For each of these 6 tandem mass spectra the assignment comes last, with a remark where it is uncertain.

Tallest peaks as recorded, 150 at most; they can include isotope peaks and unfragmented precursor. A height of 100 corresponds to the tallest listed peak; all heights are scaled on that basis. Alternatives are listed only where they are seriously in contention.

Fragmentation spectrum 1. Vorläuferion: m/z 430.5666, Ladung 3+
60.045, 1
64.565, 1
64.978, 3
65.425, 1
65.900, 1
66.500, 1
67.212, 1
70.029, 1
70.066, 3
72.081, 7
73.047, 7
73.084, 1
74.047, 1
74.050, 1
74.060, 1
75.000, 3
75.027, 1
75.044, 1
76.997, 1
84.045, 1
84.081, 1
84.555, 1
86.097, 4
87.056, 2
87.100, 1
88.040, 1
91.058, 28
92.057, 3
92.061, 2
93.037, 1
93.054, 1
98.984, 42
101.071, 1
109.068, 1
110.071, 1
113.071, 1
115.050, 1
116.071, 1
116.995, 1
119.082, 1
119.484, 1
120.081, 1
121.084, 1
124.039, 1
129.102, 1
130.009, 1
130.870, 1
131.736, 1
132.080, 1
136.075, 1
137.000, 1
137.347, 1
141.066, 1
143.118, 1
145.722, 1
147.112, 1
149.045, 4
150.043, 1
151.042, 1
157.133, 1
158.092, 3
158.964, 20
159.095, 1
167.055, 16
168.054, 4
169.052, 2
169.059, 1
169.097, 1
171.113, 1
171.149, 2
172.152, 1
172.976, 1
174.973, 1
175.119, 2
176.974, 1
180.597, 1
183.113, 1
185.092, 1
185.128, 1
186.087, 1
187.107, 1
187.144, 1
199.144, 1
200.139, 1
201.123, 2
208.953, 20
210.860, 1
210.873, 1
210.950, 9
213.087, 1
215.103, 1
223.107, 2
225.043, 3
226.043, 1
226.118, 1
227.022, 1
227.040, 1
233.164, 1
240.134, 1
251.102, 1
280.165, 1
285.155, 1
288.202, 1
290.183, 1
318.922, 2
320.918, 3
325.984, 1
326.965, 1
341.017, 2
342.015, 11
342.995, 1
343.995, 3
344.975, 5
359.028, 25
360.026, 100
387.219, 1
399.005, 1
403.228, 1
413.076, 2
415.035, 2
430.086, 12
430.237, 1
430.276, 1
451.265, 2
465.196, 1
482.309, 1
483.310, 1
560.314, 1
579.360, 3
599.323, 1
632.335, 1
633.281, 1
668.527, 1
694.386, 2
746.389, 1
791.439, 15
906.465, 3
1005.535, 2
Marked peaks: y1 +R = 175.119 | y2 +L = 288.202 | y3 +Y = 451.265 | y4 +K = 579.360 | y4++ = 290.183 | y5 +D = 694.386 | y6 +P = 791.439 | y7 +D = 906.465 | y8 +V = 1005.535 | b2 +NA = 186.087 | b3 +V = 285.155 | y6-H2O++ = 387.219 | b2-NH3 = 169.059 | a1 = 87.056 | a2 = 158.092 | imm. P = 70.066 | imm. V = 72.081 | imm. K-NH3 = 84.081 | imm. L/I = 86.097 | imm. D = 88.040 | imm. Y = 136.075 | imm. V M+1 = 73.084 | imm. L/I M+1 = 87.100 | a2 M+1 = 159.095
Peptide matches: {"NAVVDPDKYLR": "90%"}
Modified residues: none
Explained intensity: 12%
Residues the ladder does not order: N1-A2

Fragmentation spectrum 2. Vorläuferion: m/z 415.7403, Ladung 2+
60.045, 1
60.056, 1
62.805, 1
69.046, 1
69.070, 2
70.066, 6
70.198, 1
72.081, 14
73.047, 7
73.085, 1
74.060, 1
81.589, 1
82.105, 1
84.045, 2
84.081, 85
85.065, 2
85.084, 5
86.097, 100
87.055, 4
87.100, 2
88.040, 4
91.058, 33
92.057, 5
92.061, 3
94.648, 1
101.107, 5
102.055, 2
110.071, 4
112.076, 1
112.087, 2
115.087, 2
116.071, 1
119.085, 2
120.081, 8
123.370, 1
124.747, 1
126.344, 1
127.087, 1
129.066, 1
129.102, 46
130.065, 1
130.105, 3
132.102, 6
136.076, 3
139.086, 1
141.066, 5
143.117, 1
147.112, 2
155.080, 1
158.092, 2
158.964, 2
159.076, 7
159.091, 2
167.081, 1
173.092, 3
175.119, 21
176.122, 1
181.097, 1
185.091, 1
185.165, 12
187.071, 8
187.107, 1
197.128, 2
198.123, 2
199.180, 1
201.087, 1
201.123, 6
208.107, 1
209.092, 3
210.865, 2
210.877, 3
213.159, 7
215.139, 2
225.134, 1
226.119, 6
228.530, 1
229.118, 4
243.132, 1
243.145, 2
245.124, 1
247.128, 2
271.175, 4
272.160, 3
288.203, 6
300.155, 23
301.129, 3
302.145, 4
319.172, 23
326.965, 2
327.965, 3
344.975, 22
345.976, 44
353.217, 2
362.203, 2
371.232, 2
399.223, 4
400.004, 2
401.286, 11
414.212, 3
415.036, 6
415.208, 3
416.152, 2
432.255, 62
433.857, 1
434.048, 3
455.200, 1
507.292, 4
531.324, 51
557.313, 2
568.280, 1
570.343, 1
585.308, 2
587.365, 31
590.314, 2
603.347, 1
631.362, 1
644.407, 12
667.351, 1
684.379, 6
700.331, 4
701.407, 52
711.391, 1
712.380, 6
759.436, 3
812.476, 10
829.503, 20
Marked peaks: y1 +R = 175.119 | y3 +GS = 319.172 | y4 +I = 432.255 | y5 +V = 531.324 | y6 +I = 644.407 | y7 +D = 759.436 | b2 +AD = 187.071 | b3 +I = 300.155 | b4 +V = 399.223 | y1-NH3 = 158.092 | y2-NH3 = 245.124 | y3-NH3 = 302.145 | a2 = 159.076 | a3 = 272.160 | imm. S = 60.045 | imm. V = 72.081 | imm. L/I = 86.097 | imm. D = 88.040 | imm. R-NH3 = 112.087 | imm. V M+1 = 73.085 | imm. L/I M+1 = 87.100 | y1 M+1 = 176.122
Peptide matches: {"ADIVIGSR": "99%"}
Modified residues: none
Explained intensity: 37%
Source protein: Glycosyltransferase (NVIE_021770, A0A060HTM1)
Protein positions: 112-119
Protein's organism: Nitrososphaera viennensis
Residues the ladder does not order: G6-S7

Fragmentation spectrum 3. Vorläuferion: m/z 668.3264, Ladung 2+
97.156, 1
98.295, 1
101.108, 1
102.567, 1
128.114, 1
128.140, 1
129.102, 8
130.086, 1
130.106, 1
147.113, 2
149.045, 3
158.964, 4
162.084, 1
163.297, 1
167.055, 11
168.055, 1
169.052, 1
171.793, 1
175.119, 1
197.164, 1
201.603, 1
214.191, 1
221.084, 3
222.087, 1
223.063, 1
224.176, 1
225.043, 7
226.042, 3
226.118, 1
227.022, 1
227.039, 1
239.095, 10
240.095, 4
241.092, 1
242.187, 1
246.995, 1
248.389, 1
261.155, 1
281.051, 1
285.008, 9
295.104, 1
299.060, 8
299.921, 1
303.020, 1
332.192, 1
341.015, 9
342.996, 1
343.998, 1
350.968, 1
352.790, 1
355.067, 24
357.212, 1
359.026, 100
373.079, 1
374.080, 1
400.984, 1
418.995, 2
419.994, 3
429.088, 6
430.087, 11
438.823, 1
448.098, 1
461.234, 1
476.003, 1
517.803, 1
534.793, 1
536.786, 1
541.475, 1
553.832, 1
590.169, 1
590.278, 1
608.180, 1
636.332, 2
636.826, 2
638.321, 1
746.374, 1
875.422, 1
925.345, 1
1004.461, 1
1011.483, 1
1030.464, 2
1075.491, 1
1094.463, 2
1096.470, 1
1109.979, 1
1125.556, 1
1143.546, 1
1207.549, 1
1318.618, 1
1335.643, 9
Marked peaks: y1 +K = 147.113 | y2 +N = 261.155 | y3 +A = 332.192 | y4 +E = 461.234 | y5 +E = 590.278 | y9 = 1094.463 | y10 +I = 1207.549 | b2 +KI = 242.187 | b3 +D = 357.212 | b6 +EM[+15.9949]I = 746.374 | b7 +E = 875.422 | b8 +E = 1004.461 | b9 +A = 1075.491 | y1-H2O = 129.102 | y1-NH3 = 130.086 | y9-CH4SO = 1030.464 | y10-CH4SO = 1143.546 | b2-H2O = 224.176 | a1 = 101.108 | a2 = 214.191 | precursor-CH4SO++ = 636.332 | precursor = 1335.643 | y1-H2O M+1 = 130.106
Peptide matches: {"KIDEM[+15.9949]IEEANK": "90%"}
Modified residues: oxidation on M5
Explained intensity: 12%
Source protein: A-type ATP synthase subunit D (atpD, A0A060HTX6)
Protein positions: 40-50
Protein's organism: Nitrososphaera viennensis
Residues the ladder does not order: E4-I6

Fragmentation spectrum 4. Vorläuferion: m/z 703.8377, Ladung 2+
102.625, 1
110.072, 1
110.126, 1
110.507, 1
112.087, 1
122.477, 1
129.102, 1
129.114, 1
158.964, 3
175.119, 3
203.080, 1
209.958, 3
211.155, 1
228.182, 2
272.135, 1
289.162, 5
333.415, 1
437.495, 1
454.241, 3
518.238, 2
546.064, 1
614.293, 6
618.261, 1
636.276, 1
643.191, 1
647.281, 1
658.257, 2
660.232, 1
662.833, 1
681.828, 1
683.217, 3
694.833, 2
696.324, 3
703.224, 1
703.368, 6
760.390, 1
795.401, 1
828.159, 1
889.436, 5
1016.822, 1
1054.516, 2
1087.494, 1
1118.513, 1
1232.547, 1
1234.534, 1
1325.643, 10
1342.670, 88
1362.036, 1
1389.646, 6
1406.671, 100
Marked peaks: y1 +R = 175.119 | y2 +N = 289.162 | y7 = 760.390 | y8 +E = 889.436 | b4 = 518.238 | b5 +E = 647.281 | b10 = 1118.513 | b11 +N = 1232.547 | y2-NH3 = 272.135 | y10-CH4SO = 1087.494 | b4-CH4SO = 454.241 | b10-CH4SO = 1054.516 | a1 = 129.114 | a2 = 228.182 | precursor-H2O++ = 694.833 | precursor = 1406.671 | imm. R-NH3 = 112.087
Peptide matches: {"RVM[+15.9949]DELAGTENR": "90%"}
Modified residues: oxidation on M3
Explained intensity: 48%
Source protein: LemA family protein (NVIE_017520, A0A060HLB9)
Protein positions: 128-139
Protein's organism: Nitrososphaera viennensis
Residues the ladder does not order: R1-D4, L6-E10

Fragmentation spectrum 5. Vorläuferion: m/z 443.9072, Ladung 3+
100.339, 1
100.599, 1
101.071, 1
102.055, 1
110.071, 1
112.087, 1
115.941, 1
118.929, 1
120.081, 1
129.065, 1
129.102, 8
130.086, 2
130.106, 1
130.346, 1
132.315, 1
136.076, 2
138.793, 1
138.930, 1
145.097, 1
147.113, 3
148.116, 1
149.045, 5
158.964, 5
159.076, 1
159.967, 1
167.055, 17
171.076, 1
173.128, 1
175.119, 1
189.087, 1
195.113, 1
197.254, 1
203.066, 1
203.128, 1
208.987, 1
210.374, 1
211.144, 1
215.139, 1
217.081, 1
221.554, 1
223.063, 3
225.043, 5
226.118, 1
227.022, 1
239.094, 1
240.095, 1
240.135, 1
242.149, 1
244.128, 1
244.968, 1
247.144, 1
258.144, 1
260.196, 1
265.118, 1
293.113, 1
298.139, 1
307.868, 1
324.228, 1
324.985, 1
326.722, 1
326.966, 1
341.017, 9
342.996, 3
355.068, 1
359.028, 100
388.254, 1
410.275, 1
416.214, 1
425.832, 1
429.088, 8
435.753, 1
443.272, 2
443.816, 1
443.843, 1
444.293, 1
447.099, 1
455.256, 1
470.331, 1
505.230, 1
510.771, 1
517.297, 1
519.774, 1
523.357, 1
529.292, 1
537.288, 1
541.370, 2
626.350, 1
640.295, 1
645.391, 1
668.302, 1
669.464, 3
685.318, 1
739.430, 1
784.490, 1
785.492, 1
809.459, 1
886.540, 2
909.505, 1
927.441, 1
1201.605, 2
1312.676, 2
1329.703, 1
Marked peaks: y1 +K = 147.113 | y3 +LQ = 388.254 | y4 +E = 517.297 | y5 +K = 645.391 | y7 +TY = 909.505 | y7++ = 455.256 | y8++ +E = 519.774 | y9 +Y = 1201.605 | b5 = 685.318 | y1-H2O = 129.102 | y1-NH3 = 130.086 | y2-NH3 = 258.144 | y8-H2O++ = 510.771 | b4-NH3 = 505.230 | b5-NH3 = 668.302 | precursor = 1329.703 | imm. Q = 101.071 | imm. E = 102.055 | imm. Y = 136.076 | y1-H2O M+1 = 130.106 | y1 M+1 = 148.116
Peptide matches: {"KYETYKELQK": "60%"}

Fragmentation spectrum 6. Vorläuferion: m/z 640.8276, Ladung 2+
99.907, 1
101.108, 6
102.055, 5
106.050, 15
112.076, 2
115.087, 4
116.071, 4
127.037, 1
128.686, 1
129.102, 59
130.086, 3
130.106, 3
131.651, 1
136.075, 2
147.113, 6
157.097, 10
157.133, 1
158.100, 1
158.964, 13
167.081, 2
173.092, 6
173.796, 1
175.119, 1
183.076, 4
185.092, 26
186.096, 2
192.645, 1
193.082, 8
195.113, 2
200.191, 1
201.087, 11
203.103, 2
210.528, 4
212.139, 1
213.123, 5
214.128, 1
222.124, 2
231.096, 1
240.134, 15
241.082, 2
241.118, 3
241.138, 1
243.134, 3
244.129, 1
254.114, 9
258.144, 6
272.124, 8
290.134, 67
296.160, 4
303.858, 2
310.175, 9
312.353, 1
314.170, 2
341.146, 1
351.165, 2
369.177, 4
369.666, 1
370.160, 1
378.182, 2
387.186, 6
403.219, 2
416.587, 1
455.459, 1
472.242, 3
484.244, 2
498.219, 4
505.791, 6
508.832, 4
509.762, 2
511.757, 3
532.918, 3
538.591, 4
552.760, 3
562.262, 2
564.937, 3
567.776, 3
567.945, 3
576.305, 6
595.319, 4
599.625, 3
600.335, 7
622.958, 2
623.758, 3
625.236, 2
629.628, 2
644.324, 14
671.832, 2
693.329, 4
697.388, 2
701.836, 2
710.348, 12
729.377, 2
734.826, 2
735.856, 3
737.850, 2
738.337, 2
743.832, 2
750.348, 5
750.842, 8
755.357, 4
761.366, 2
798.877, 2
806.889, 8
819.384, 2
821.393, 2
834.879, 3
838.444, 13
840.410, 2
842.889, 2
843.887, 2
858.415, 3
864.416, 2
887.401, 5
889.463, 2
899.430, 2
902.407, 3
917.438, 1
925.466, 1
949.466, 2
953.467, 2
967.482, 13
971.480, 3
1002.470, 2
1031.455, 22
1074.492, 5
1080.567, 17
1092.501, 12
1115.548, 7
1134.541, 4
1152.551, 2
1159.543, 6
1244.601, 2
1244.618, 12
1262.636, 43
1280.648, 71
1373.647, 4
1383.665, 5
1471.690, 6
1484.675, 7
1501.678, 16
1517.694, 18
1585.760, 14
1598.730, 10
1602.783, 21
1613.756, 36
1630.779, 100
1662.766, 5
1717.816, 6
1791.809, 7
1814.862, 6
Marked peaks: y1 +K = 147.113 | y2 +Y = 310.175 | y4 +RE = 595.319 | y5 +D = 710.348 | y6 +K = 838.444 | y7 +E = 967.482 | y7++ = 484.244 | y8 +L = 1080.567 | y9++ +A = 576.305 | b2 +EA = 201.087 | b3 +L = 314.170 | b8 = 971.480 | b9 +Y = 1134.541 | b9++ = 567.776 | y1-H2O = 129.102 | y1-NH3 = 130.086 | y7-H2O = 949.466 | b2-H2O = 183.076 | b3-H2O = 296.160 | b8-H2O = 953.467 | a1 = 102.055 | a2 = 173.092 | precursor = 1280.648 | imm. K = 101.108 | imm. Y = 136.075 | y1-H2O M+1 = 130.106
Peptide matches: {"EALEKDREYK": "90%"}
Modified residues: none
Explained intensity: 26%
Source protein: Uncharacterized protein (NVIE_005910, A0A060HGU1)
Protein positions: 771-780
Protein's organism: Nitrososphaera viennensis
Residues the ladder does not order: R7-E8

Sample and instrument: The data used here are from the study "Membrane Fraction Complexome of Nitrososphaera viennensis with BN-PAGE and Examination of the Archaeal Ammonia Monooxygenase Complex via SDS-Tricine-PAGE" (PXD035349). The sample was obtained from Nitrososphaera viennensis EN76. Cleaved with trypsin. Acquisition instrument: Q Exactive HF. Note that fragments of known charge are reported as if singly charged.